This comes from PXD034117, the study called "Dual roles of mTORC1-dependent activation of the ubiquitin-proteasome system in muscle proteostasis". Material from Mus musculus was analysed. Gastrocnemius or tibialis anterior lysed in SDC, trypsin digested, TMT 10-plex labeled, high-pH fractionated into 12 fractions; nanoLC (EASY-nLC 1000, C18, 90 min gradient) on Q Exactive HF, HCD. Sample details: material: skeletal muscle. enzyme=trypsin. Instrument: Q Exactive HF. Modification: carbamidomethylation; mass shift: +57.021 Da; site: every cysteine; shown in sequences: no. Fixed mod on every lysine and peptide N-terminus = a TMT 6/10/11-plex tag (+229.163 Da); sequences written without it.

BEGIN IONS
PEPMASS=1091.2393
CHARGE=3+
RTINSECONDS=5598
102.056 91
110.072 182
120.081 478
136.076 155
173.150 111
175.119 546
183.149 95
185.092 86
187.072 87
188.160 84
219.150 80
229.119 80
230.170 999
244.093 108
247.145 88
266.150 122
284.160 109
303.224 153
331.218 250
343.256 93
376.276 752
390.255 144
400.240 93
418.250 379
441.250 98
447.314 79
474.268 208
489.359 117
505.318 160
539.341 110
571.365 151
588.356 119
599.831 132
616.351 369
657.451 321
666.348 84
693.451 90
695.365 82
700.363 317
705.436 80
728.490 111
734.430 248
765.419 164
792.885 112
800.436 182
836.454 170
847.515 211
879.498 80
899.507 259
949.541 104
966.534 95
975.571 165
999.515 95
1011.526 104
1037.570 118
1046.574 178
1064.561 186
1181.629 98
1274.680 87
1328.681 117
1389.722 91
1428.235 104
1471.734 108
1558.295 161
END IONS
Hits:
- TSPTPSVFVELGEEELEAVTARPEAVER (confidence 90%)
Modified residues: only the fixed ones; Molecular formula: C140[13C]4H232N35[15N]O50; Mass error: +4.2 ppm; Matched intensity: 50%; Bonds covered: 11 of 27; Protein match: Bcl-2-like protein 13 (Bcl2l13, P59017); Protein positions: 342-369; Observed mass: 3270.696 Da; Residues the ladder does not order: P3-T4, P5-S6, V9-E10, L11-E17, A18-R22, P23-E24, A25-E27
Peak assignments: y1 (175.119), y4 (474.268), y6 (700.363), y11^2+ (599.831), y18^2+ (999.515), y24^2+ (1328.681), b1 (331.218), b2 (418.250), b4 (616.351), b6 (800.436), b7 (899.507), b8 (1046.574), b10 (1274.680), y9-17 (1011.526), y11-17 (1181.629), b2-18 (400.240), a1 (303.224), a2 (390.255), a4 (588.356), internal PSV-18 (266.150), internal PSV (284.160), immonium E (102.056), immonium F (120.081), whole tag (230.170)